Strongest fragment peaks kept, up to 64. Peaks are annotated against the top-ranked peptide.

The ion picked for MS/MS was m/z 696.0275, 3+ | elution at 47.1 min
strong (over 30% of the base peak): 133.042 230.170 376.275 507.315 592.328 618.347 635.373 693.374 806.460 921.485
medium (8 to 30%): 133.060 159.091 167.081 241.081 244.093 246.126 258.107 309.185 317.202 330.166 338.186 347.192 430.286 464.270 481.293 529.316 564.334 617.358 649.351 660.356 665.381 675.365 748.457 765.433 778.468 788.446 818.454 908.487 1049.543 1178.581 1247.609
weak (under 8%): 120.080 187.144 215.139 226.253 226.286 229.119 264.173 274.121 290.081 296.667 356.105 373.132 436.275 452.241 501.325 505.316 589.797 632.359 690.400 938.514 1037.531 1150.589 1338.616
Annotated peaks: 120.080 imm(F), 133.042 imm(C(cam)), 187.144 int. TL-CO, 215.139 int. TL, 229.119 int. LD, 230.170 intact tag, 244.093 int. DQ, 246.126 int. C[+57.0215]I-CO, 258.107 int. QE, 274.121 int. C[+57.0215]I, 290.081 int. EC[+57.0215], 317.202 b1, 330.166 int. TLD, 373.132 int. DQE, 376.275 y1, 436.275 a2, 464.270 b2, 507.315 y2, 564.334 a3, 592.328 b3, 617.358 y3-H2O, 618.347 y3-NH3, 635.373 y3, 665.381 a4, 675.365 b4-H2O, 693.374 b4, 748.457 y4, 778.468 a5, 788.446 b5-H2O, 806.460 b5, 908.487 y5, 921.485 b6, 1037.531 y6, 1049.543 b7, 1150.589 a8, 1178.581 b8, 1338.616 b9
Call: [+229.1629]-SFQTLDQEC[+57.0215]IQMK[+229.1629] (almost certain, 99%)
Formula: C84[13C]8H150N20[15N]2O28S2
Source protein: Centromere protein F (CENPF, P49454)
Organism: Homo sapiens
Residues the ladder does not order: none

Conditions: Sample from Homo sapiens. Conditions of this sample: strain: SaOS-2; material: osteosarcoma cells; tmt mix: MST4 overexpression and empty vector control, three replicates each. Proteins were subjected to digestion with trypsin. Precursors were fragmented using HCD; instrument: Orbitrap Fusion.